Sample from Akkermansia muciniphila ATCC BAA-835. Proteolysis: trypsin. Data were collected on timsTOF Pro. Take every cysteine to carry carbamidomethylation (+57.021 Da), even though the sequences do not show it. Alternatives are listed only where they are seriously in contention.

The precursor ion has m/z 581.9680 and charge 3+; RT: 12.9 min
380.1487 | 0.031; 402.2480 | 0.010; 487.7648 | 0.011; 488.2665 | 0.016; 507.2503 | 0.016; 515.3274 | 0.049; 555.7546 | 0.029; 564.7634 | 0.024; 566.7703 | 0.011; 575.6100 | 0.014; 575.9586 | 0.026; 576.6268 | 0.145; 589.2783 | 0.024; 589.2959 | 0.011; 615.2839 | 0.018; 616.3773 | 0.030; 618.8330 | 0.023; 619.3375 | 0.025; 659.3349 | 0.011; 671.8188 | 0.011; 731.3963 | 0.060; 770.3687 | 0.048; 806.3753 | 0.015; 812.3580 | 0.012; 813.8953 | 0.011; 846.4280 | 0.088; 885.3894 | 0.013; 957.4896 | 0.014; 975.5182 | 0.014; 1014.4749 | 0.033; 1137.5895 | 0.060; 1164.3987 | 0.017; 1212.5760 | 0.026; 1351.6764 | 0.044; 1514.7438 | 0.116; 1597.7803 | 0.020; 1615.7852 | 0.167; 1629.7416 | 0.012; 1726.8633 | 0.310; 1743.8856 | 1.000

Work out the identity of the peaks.
402.2480: y3, 487.7648: y8^2, 507.2503: b8^2, 515.3274: y4, 555.7546: b9-18^2, 564.7634: b9^2, 575.9586: prec-18^3, 589.2959: b5-18, 615.2839: b10^2, 616.3773: y5, 618.8330: y10^2, 619.3375: y10^2 M+1, 671.8188: b11^2, 731.3963: y6, 770.3687: b6, 846.4280: y7, 957.4896: y8-17, 1137.5895: y9, 1351.6764: y11, 1514.7438: y12, 1597.7803: y13-18, 1615.7852: y13, 1743.8856: prec

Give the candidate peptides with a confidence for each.
KTYDVYKDDTLLNR (high)

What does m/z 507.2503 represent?
m/z 507.2503 is labelled b8^2, which refers to the first 8 residues (KTYDVYKD), charge 2+.

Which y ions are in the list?
y3, y4, y5, y6, y7, y8, y9, y10, y11, y12 and y13.

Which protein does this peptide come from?
ErfK/YbiS/YcfS/YnhG family protein (Amuc_0820, B2UQB8), residues 63 to 76.

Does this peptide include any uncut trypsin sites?
2 left uncut: after K1 and K7.